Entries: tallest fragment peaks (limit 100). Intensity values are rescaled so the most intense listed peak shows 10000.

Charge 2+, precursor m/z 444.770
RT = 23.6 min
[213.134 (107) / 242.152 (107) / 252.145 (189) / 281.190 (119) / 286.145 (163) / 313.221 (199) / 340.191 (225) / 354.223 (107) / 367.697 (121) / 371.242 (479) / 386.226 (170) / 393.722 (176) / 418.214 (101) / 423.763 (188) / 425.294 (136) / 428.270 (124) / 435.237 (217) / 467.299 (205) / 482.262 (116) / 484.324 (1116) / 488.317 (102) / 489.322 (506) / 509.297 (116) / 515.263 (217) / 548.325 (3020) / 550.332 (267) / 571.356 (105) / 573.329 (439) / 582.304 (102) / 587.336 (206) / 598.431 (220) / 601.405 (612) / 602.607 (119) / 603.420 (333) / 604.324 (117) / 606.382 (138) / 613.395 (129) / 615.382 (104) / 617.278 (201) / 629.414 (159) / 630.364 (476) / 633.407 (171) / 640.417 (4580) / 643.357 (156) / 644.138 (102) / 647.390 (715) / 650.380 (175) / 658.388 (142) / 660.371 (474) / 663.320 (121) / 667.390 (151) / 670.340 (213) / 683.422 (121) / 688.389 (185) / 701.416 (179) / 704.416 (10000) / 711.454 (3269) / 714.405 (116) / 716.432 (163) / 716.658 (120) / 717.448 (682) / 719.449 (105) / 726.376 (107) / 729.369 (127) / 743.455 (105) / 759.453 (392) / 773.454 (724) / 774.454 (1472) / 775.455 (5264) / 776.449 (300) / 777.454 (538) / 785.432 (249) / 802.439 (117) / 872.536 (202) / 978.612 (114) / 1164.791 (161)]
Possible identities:
#1 LAGVIM(ox)LR (0.95)
PTMs: oxidation on M6 | Share of listed intensity explained: 67% | Bond coverage: 5 of 7 | Neutral mass: 887.525 Da
Fragment ions:
y3 +M(ox)LR 435.237
y4 +I 548.325
y5 +V 647.390
y6 +G 704.416
y7 +A 775.455
b3 +LAG 242.152
y3-CH4SO 371.242
y3-NH3 418.214
y4-CH4SO 484.324
y5-NH3 630.364
y6-CH4SO 640.417
y7-CH4SO 711.454

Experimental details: This one is from Phytophthora nicotianae. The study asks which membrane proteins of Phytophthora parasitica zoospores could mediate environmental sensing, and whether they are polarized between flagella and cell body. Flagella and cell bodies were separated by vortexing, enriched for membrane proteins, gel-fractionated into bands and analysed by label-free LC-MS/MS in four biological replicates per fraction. The peptides result from digestion with trypsin. Measurements were performed with timsTOF Pro as the instrument.